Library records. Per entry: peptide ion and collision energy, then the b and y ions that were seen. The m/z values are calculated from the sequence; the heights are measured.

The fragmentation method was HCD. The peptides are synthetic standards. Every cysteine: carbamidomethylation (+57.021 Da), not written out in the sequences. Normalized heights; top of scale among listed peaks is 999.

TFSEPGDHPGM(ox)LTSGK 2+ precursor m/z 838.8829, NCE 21
  204.134, 30 y2
  249.123, 130 b2
  291.166, 70 y3
  336.155, 60 b3
  392.214, 80 y4
  465.198, 180 b4
  606.788, 999 y12^2
  652.333, 529 y6
  671.309, 110 y13^2
  714.825, 569 y14^2
  734.299, 60 b7
  806.408, 320 y8
  871.358, 280 b8
  943.467, 160 y9
  1115.515, 70 y11
  1212.568, 579 y12
  1428.642, 50 y14
  1473.631, 50 b14

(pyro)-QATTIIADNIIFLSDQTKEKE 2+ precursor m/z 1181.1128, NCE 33
  276.155, 100 y2
  284.124, 70 b3
  385.172, 799 b4
  405.198, 60 y3
  498.256, 999 b5
  533.293, 200 y4
  611.340, 569 b6
  634.341, 160 y5
  682.377, 210 b7
  762.399, 200 y6
  877.426, 130 y7
  911.447, 70 b9
  932.489, 90 y16^2
  964.458, 480 y8
  1024.531, 390 b10
  1077.542, 390 y9
  1137.615, 50 b11
  1224.611, 649 y10
  1337.695, 450 y11
  1450.779, 100 y12
  1564.822, 170 y13
  1679.849, 200 y14
  1750.886, 380 y15
  1863.970, 220 y16

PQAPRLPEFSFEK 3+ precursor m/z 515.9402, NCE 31
  147.113, 220 y1
  226.119, 320 b2
  275.658, 20 b5^2
  276.155, 80 y2
  297.156, 90 b3
  332.200, 20 b6^2
  423.224, 40 y3
  442.213, 30 y7^2
  445.248, 40 b8^2
  510.256, 310 y4
  518.782, 70 b9^2
  562.298, 120 b10^2
  625.332, 360 y10^2
  657.324, 60 y5
  660.851, 999 y11^2
  663.394, 20 b6
  700.354, 20 b12^2
  724.880, 739 y12^2
  883.420, 50 y7
  889.489, 20 b8
  996.504, 20 y8
  1036.557, 10 b9
  1123.589, 60 b10
  1249.658, 20 y10
  1270.658, 20 b11